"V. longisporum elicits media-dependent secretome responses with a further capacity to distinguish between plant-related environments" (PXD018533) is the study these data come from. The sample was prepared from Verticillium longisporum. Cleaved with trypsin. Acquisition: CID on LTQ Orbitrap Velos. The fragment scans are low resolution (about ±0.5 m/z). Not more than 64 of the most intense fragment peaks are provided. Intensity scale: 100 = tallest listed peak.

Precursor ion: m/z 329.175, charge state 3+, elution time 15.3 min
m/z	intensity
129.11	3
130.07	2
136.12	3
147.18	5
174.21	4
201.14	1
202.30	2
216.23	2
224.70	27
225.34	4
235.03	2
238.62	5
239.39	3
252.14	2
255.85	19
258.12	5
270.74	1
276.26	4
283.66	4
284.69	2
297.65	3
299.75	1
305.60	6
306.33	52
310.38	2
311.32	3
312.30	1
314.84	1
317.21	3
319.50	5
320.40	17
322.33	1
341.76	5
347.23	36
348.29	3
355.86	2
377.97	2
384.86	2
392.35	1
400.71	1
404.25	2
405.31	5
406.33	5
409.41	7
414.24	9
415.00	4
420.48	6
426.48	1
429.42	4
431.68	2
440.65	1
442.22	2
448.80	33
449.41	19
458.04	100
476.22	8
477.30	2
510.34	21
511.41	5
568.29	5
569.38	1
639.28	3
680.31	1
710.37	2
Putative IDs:
* APHGLYAEK (very high, 99%)
Elemental formula: C45H68N12O13
Matched intensity: 62%
Backbone bonds with an ion: 7 of 8
Assignments: {"129.11": "y1-H2O", "136.12": "imm. Y", "147.18": "y1", "255.85": "y4(2+)", "276.26": "y2", "306.33": "b3", "320.40": "b6(2+)", "347.23": "y3", "355.86": "b7(2+)", "409.41": "y7(2+)", "448.80": "y8-H2O(2+)", "458.04": "y8(2+)", "510.34": "y4", "511.41": "y4 M+1", "710.37": "b7"}